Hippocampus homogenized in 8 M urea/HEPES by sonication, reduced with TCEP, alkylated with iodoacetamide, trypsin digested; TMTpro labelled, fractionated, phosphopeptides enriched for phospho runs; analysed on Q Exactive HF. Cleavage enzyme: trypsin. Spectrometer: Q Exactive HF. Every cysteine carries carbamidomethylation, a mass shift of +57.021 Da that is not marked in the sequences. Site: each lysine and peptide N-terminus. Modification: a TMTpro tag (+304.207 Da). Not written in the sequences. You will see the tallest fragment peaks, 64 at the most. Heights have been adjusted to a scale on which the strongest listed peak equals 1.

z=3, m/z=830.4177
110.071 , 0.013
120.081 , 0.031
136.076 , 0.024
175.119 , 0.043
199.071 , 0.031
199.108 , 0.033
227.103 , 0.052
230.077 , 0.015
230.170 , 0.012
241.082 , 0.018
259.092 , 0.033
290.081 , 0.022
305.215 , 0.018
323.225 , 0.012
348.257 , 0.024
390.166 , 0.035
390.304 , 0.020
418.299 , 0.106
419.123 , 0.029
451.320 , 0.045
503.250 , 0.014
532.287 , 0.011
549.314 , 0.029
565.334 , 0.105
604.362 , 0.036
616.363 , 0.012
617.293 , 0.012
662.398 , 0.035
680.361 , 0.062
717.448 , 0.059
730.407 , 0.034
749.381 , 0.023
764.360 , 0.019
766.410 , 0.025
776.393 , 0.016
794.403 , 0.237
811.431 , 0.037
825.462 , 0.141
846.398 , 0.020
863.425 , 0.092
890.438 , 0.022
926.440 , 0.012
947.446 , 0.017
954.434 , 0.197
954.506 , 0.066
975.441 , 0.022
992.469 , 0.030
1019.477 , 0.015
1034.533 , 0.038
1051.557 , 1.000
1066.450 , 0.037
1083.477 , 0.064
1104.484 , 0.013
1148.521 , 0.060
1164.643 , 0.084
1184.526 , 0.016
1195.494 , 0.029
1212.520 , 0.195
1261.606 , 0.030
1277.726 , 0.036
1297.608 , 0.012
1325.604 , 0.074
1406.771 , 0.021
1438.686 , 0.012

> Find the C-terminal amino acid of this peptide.
That is arginine (R).

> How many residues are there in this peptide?
The peptide is 17 residues long.

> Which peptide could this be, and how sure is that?
#1 IM[Oxidation]DNCEELIPEYLNFIR - confident, 99%

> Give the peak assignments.
1051.557 [y8]; 794.403 [b4]; 954.434 [b5]; 1212.520 [b7]; 825.462 [y6]; 418.299 [b1]; 565.334 [b2]; 1164.643 [y9]; 1325.604 [b8]; 954.506 [y7]; 1083.477 [b6]; 680.361 [b3]; 1148.521 [b7-CH4SO]; 227.103 [internal PE]; 175.119 [y1]; 1034.533 [y8-NH3]; 1066.450 [b6-NH3]; 1277.726 [y10]; 662.398 [y5]; 390.166 [internal PEY]; 730.407 [b4-CH4SO]; 259.092 [internal EE]; 199.108 [internal PE-CO]; 120.081 [imm. F]; 1261.606 [b8-CH4SO]; 419.123 [internal CEE]; 1195.494 [b7-NH3]; 549.314 [y4]; 766.410 [a4]; 136.076 [imm. Y]; 290.081 [internal CE]; 890.438 [b5-CH4SO]; 1406.771 [y11]; 390.304 [a1]; 764.360 [internal PEYLNF]; 305.215 [whole tag]; 241.082 [internal EE-H2O]; 1184.526 [a7]; 776.393 [b4-H2O]; 1019.477 [b6-CH4SO]; 230.077 [internal DN]; 503.250 [internal IPEY]; 926.440 [a5]; 1438.686 [b9]; 1297.608 [a8]; 616.363 [b3-CH4SO]; 617.293 [internal PEYLN]; 532.287 [y4-NH3]

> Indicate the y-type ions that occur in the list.
y1, y4, y5, y6, y7, y8, y9, y10 and y11.

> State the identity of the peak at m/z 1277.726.
m/z 1277.726 is labelled y10, which refers to the last 10 residues (LIPEYLNFIR), charge 1+.

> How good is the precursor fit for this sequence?
Theory gives m/z 830.4174; the error is then +0.4 ppm.

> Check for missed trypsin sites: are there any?
No, none.